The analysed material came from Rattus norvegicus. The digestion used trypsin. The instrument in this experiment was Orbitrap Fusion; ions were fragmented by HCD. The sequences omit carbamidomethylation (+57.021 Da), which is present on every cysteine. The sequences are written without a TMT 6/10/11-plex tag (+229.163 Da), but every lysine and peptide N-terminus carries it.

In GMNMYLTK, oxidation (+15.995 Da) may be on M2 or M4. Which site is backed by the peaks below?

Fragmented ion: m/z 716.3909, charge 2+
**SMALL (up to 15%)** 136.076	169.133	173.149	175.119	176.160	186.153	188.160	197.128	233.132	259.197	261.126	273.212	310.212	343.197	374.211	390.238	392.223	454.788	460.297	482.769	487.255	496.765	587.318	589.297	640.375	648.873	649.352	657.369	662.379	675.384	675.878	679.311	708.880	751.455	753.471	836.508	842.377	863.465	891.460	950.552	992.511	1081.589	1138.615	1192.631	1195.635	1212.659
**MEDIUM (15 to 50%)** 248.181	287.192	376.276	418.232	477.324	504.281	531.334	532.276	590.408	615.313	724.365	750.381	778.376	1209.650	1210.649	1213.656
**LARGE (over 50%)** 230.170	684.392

M4 accounts for b(2) at 418.232 and b(3) at 532.276, which M2 cannot do. Assigned site M4: GMNM(ox)YLTK.

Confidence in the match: 0.99
Marked peaks: 376.28 -> y(1), 477.32 -> y(2), 590.41 -> y(3), 753.47 -> y(4), 287.19 -> b(1), 418.23 -> b(2), 532.28 -> b(3), 679.31 -> b(4), 842.38 -> b(5), 460.30 -> y(2)-NH3, 836.51 -> y(5)-CH4SO, 950.55 -> y(6)-CH4SO, 1081.59 -> y(7)-CH4SO, 615.31 -> b(4)-CH4SO, 778.38 -> b(5)-CH4SO, 891.46 -> b(6)-CH4SO, 992.51 -> b(7)-CH4SO, 259.20 -> a(1), 390.24 -> a(2), 504.28 -> a(3), 684.39 -> prec-CH4SO++, 136.08 -> Imm-Y, 230.17 -> whole tag